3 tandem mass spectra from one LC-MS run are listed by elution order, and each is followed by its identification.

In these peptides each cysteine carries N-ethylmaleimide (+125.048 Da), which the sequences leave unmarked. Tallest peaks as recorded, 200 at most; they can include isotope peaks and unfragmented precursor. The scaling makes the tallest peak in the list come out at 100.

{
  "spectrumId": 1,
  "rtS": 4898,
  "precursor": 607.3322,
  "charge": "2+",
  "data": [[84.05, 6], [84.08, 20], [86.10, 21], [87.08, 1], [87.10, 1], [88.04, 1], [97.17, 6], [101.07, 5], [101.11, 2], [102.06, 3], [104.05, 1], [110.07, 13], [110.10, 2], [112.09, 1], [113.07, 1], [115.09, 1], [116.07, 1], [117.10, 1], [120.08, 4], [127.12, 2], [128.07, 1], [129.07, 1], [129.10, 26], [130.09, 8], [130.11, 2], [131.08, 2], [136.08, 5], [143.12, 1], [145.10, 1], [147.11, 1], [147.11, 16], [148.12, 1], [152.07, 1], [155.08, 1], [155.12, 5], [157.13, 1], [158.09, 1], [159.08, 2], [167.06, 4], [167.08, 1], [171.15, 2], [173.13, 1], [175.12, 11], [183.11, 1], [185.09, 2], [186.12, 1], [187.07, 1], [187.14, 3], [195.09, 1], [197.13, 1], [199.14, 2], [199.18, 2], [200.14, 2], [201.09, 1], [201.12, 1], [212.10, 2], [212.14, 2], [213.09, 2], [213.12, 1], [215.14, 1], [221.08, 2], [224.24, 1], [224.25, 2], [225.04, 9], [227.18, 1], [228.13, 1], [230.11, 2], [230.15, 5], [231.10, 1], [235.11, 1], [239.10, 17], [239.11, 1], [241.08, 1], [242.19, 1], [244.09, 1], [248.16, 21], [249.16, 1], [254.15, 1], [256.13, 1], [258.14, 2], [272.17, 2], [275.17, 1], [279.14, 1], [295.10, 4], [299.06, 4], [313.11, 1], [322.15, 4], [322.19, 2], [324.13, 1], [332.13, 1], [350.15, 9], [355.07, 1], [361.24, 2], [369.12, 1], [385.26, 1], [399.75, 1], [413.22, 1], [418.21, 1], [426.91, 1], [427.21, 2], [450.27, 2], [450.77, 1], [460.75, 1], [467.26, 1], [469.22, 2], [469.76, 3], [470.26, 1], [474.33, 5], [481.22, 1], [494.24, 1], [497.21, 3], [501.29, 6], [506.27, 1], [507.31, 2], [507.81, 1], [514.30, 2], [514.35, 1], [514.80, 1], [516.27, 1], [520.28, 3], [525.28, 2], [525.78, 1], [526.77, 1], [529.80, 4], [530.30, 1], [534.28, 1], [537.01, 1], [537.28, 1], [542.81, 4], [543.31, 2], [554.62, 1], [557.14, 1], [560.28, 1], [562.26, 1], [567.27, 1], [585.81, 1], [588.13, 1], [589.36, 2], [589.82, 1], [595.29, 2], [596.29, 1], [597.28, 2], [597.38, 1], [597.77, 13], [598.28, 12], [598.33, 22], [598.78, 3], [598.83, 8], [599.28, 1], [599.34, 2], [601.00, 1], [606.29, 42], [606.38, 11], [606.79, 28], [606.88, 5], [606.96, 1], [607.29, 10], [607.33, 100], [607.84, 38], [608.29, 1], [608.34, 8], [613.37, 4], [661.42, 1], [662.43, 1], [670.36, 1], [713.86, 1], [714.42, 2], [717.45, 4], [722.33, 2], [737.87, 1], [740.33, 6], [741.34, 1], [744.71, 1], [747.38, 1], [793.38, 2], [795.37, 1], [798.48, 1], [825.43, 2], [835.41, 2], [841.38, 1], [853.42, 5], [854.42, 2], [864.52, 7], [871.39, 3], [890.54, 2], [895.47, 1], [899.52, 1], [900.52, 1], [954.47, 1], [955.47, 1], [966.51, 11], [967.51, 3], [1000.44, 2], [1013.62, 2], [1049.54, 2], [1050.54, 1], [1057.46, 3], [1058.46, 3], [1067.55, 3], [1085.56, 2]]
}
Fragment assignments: 147.11: y_1 +K, 248.16: y_2 +T, 361.24: y_3 +I, 474.33: y_4 +I, 589.36: y_5 +D, 717.45: y_6 +K, 864.52: y_7 +F, 501.29: y_8 2+ +H, 529.80: y_9 2+ +G, 213.09: b_2 +[Delta:H(2)C(2)]-EG, 350.15: b_3 +H, 497.21: b_4 +F, 740.33: b_6 +KD, 853.42: b_7 +I, 427.21: b_7 2+, 966.51: b_8 +I, 1067.55: b_9 +T, 534.28: b_9 2+, 129.10: y_1-H2O, 130.09: y_1-NH3, 230.15: y_2-H2O, 332.13: b_3-H2O, 722.33: b_6-H2O, 835.41: b_7-H2O, 418.21: b_7-H2O 2+, 1049.54: b_9-H2O, 525.28: b_9-H2O 2+, 128.07: a_1, 185.09: a_2, 322.15: a_3, 469.22: a_4, 825.43: a_7, 598.33: precursor-H2O 2+, 607.33: precursor 2+, 187.14: internal-IT-CO, 195.09: internal-GH, 197.13: internal-IT-H2O, 199.18: internal-II-CO, 215.14: internal-IT, 227.18: internal-II, 84.05: immonium E-H2O, 84.08: immonium K-NH3, 86.10: immonium L/I, 88.04: immonium D, 101.11: immonium K, 102.06: immonium E, 110.07: immonium H, 120.08: immonium F, 87.10: immonium L/I isotope, 130.11: y_1-H2O isotope, 148.12: y_1 isotope, 249.16: y_2 isotope, 525.78: b_9-H2O 2+ isotope, 530.30: y_9 2+ isotope, 598.83: precursor-H2O 2+ isotope, 599.34: precursor-H2O 2+ 2nd isotope, 607.84: precursor 2+ isotope, 608.34: precursor 2+ 2nd isotope, 741.34: b_6 isotope, 854.42: b_7 isotope, 967.51: b_8 isotope, 1050.54: b_9-H2O isotope
Call: [Delta:H(2)C(2)]-EGHFKDIITK
Probability: 0.85
Calculated monoisotopic mass: 1212.6503 Da; Precursor mass error: -0.4 ppm; Bonds covered: 9 of 9; From protein: Clathrin heavy chain (Chc, P29742)

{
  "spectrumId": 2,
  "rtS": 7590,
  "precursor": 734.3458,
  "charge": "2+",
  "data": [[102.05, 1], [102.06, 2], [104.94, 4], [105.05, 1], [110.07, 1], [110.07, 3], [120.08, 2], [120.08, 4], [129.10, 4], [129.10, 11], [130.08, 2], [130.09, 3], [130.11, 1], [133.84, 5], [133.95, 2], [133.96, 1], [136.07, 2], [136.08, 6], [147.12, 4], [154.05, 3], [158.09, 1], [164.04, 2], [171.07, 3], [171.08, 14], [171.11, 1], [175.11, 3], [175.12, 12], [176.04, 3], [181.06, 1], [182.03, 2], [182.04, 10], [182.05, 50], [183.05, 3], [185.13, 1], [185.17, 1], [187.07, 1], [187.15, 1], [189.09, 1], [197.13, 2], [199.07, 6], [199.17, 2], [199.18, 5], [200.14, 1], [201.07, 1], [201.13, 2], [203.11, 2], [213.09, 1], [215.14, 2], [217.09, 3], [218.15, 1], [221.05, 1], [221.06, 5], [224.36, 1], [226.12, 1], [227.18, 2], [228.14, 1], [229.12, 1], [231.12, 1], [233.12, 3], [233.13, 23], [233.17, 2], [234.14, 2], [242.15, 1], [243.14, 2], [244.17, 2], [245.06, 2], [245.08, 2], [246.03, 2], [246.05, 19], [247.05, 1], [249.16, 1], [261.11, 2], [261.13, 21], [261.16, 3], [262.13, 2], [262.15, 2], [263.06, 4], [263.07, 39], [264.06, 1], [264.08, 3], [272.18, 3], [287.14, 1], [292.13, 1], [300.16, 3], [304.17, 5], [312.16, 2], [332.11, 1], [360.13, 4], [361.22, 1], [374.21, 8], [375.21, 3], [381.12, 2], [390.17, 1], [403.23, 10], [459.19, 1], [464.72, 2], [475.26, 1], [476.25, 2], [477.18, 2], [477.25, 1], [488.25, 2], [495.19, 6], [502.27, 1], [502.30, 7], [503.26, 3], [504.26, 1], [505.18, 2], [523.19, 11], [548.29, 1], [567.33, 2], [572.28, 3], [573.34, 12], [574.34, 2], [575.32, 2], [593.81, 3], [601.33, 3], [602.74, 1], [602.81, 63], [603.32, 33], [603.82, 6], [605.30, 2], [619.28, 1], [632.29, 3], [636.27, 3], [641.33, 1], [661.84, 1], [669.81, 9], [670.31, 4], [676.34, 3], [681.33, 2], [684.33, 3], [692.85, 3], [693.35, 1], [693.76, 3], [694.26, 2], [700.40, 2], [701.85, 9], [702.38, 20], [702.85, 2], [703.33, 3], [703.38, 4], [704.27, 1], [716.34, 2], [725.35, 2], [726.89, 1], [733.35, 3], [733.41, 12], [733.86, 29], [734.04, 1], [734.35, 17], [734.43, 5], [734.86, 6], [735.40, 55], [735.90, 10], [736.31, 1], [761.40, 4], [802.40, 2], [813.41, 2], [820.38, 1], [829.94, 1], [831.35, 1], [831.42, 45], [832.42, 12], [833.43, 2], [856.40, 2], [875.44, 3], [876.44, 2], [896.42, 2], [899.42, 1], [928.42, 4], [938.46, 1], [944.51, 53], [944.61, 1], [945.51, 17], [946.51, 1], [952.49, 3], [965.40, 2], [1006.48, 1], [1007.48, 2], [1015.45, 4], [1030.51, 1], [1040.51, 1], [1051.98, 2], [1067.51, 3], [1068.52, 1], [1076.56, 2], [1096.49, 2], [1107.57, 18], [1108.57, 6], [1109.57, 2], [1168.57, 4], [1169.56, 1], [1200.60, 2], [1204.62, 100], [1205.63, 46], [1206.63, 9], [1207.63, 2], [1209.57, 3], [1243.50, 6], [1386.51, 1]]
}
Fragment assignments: 175.12: y_1 +R, 304.17: y_2 +E, 403.23: y_3 +V, 502.30: y_4 +V, 573.34: y_5 +A, 702.38: y_6 +E, 831.42: y_7 +E, 944.51: y_8 +L, 1107.57: y_9 +Y, 1204.62: y_10 +P, 602.81: y_10 2+, 676.34: y_11 2+ +M[Oxidation], 263.07: b_2 +DM[Oxidation], 360.13: b_3 +P, 523.19: b_4 +Y, 636.27: b_5 +L, 965.40: b_8 +EEA, 158.09: y_1-NH3, 287.14: y_2-NH3, 813.41: y_7-H2O, 593.81: y_10-H2O 2+, 245.06: b_2-H2O, 459.19: b_4-CH4SO, 505.18: b_4-H2O, 495.19: a_4, 701.85: precursor-CH4SO 2+, 171.11: internal-AV, 374.21: internal-PYL, 632.29: internal-PYLEE, 703.33: internal-PYLEEA, 102.05: immonium E, 136.08: immonium Y, 264.08: b_2 isotope, 375.21: internal-PYL isotope, 574.34: y_5 isotope, 603.32: y_10 2+ isotope, 603.82: y_10 2+ 2nd isotope, 703.38: y_6 isotope, 832.42: y_7 isotope, 833.43: y_7 2nd isotope, 945.51: y_8 isotope, 946.51: y_8 2nd isotope, 1108.57: y_9 isotope, 1109.57: y_9 2nd isotope, 1205.63: y_10 isotope, 1206.63: y_10 2nd isotope, 1207.63: y_10 3rd isotope
Call: DM[Oxidation]PYLEEAVVER via the M+1 peak
Probability: 0.99
Calculated monoisotopic mass: 1465.6759 Da; Bonds covered: 11 of 11; From protein: Transforming acidic coiled-coil protein, isoform K (tacc, A0A0B4JD97)

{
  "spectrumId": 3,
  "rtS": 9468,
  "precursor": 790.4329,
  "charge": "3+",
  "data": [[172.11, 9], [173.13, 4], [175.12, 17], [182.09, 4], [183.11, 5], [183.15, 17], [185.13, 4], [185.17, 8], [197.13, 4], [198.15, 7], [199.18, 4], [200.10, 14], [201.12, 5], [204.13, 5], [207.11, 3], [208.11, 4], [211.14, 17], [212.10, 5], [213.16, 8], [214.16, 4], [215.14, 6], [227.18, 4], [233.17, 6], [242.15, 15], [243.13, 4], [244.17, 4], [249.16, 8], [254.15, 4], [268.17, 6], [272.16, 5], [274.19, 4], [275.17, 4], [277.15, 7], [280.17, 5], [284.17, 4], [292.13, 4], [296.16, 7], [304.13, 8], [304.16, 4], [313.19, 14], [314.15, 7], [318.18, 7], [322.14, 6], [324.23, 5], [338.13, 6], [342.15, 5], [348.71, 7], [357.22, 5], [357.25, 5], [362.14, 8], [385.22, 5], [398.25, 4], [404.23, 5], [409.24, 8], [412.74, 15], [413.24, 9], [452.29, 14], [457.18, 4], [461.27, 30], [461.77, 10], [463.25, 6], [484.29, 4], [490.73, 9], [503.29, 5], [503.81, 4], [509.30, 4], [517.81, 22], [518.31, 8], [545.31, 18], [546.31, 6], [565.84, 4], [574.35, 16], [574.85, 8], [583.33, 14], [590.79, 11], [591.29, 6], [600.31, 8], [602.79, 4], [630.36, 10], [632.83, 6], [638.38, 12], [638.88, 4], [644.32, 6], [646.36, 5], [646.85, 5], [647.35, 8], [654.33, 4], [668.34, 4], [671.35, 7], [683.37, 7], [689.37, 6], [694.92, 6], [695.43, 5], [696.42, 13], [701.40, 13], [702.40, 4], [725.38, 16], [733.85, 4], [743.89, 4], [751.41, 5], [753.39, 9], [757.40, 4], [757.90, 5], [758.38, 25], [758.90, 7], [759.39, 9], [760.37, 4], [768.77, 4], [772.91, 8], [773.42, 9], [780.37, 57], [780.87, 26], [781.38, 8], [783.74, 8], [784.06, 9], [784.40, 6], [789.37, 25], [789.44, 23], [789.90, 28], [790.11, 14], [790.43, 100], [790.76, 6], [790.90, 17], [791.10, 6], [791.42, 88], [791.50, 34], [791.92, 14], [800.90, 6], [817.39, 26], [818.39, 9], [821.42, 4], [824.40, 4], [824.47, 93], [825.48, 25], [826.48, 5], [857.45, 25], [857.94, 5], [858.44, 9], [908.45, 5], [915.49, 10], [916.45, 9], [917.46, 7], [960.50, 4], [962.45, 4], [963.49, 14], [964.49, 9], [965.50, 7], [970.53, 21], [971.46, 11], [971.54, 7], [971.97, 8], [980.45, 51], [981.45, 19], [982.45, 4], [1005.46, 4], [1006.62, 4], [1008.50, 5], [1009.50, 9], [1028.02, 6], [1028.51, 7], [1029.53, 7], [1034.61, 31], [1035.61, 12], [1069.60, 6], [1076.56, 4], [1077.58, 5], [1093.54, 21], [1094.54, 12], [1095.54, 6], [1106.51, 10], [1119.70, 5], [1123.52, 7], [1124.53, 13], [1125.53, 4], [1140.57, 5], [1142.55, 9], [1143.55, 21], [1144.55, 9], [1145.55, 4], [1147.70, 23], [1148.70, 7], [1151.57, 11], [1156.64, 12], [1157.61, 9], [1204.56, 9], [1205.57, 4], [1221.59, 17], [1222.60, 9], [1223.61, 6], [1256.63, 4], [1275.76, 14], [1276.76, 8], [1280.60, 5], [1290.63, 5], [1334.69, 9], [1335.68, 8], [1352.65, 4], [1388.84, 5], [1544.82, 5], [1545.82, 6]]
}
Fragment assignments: 284.17: y_2 +HK, 385.22: y_3 +T, 484.29: y_4 +V, 760.37: y_6 +EM[Oxidation], 817.39: y_7 +G, 980.45: y_8 +Y, 490.73: y_8 2+, 1093.54: y_9 +I, 1221.59: y_10 +Q, 1334.69: y_11 +I, 1544.82: y_13 +PL, 772.91: y_13 2+, 398.25: b_3 +RLQ, 583.33: b_5 +GQ, 696.42: b_6 +L, 348.71: b_6 2+, 824.47: b_7 +Q, 412.74: b_7 2+, 461.27: b_8 2+ +P, 1034.61: b_9 +L, 517.81: b_9 2+, 1147.70: b_10 +I, 574.35: b_10 2+, 1275.76: b_11 +Q, 638.38: b_11 2+, 1388.84: b_12 +I, 694.92: b_12 2+, 753.39: y_7-CH4SO, 916.45: y_8-CH4SO, 962.45: y_8-H2O, 1029.53: y_9-CH4SO, 1204.56: y_10-NH3, 602.79: y_10-NH3 2+, 404.23: b_7-NH3 2+, 509.30: b_9-NH3 2+, 565.84: b_10-NH3 2+, 1006.62: a_9, 1119.70: a_10, 768.77: precursor-CH4SO 3+, 324.23: internal-PLI, 452.29: internal-LQPL, 413.24: b_7 2+ isotope, 461.77: b_8 2+ isotope, 518.31: b_9 2+ isotope, 574.85: b_10 2+ isotope, 638.88: b_11 2+ isotope, 695.43: b_12 2+ isotope, 773.42: y_13 2+ isotope, 818.39: y_7 isotope, 825.48: b_7 isotope, 826.48: b_7 2nd isotope, 917.46: y_8-CH4SO isotope, 981.45: y_8 isotope, 982.45: y_8 2nd isotope, 1035.61: b_9 isotope, 1094.54: y_9 isotope, 1095.54: y_9 2nd isotope, 1148.70: b_10 isotope, 1205.57: y_10-NH3 isotope, 1222.60: y_10 isotope, 1223.61: y_10 2nd isotope, 1276.76: b_11 isotope, 1335.68: y_11 isotope, 1545.82: y_13 isotope
Call: RLQGQLQPLIQIYGEM[Oxidation]VTHK via the M+1 peak
Probability: 0.90
Calculated monoisotopic mass: 2367.2733 Da; Bonds covered: 14 of 19

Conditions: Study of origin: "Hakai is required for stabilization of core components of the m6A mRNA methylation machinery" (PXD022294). Sample origin: Drosophila melanogaster. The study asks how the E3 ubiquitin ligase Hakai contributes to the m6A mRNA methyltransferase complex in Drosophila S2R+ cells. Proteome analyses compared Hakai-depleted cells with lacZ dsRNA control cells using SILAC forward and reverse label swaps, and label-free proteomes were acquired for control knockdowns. The sample: strain: S2R+; material: cells; genotype: control knockdown (lacZ dsRNA). The digestion used trypsin. Spectra were acquired by HCD fragmentation; the instrument was Q Exactive Plus.